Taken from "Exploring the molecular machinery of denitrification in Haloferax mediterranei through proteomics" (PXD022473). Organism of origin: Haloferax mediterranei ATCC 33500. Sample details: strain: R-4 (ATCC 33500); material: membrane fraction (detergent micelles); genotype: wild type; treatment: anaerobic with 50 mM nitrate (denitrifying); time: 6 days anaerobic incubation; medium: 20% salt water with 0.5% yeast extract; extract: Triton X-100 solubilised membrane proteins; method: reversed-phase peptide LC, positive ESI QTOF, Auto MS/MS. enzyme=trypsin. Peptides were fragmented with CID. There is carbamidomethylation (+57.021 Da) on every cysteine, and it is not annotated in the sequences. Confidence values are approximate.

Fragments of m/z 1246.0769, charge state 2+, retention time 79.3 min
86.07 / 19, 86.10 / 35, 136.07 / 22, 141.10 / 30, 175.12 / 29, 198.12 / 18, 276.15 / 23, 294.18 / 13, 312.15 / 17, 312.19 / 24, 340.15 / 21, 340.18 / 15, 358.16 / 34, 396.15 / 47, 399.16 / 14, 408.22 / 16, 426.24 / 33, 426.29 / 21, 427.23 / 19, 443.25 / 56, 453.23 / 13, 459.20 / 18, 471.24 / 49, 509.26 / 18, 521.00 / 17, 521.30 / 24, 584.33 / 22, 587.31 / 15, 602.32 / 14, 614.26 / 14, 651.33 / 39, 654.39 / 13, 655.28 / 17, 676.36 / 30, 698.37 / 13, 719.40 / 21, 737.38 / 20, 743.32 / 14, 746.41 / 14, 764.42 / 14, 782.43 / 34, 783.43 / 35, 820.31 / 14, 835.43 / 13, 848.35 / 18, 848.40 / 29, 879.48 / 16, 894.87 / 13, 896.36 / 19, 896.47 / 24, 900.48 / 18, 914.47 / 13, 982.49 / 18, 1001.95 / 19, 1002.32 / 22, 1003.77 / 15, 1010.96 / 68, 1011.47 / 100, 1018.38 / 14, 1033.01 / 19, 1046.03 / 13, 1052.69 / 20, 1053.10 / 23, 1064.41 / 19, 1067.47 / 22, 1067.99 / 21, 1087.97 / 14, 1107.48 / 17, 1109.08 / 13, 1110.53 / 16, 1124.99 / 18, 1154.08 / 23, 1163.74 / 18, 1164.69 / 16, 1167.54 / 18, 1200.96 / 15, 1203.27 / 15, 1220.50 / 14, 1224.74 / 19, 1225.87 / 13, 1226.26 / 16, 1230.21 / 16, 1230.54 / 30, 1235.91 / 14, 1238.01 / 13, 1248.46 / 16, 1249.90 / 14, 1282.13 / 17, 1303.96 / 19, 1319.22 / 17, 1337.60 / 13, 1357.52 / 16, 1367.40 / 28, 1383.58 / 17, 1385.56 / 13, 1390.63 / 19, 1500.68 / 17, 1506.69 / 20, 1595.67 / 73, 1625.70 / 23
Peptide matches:
- ELDLPTLNPDYDEQGDSAELTR 90%
Mods: none
Molecular formula: C105H163N27O43
Monoisotopic mass: 2490.1398 Da
Mass error: -0.2 ppm
Intensity explained: 37%
Cleavages seen: 9 of 21
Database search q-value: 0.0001
From protein: FMN reductase (ssuE1, I3R8J6)
Position in protein: 44-65
Taxon: Haloferax mediterranei
Neutral mass: 2490.139 Da
Order not shown by the fragments: E1-L2, P5-L7, P9-D10, Y11-Q14, G15-D16, S17-T21
Interpreted peaks:
175.12  y1
676.36  y6
848.40  y8
1383.58  y12
1595.67  y14
1010.96  y18^2
1124.99  y20^2
358.16  b3
471.24  b4
782.43  b7
896.47  b8
1001.95  y18-H2O^2
340.15  b3-H2O
453.23  b4-H2O
651.33  b6-H2O
764.42  b7-H2O
1625.70  b14-H2O
443.25  a4
294.18  internal-LPT-H2O
312.19  internal-LPT
86.10  immonium L/I
136.07  immonium Y
783.43  b7 iso1
1011.47  y18^2 iso1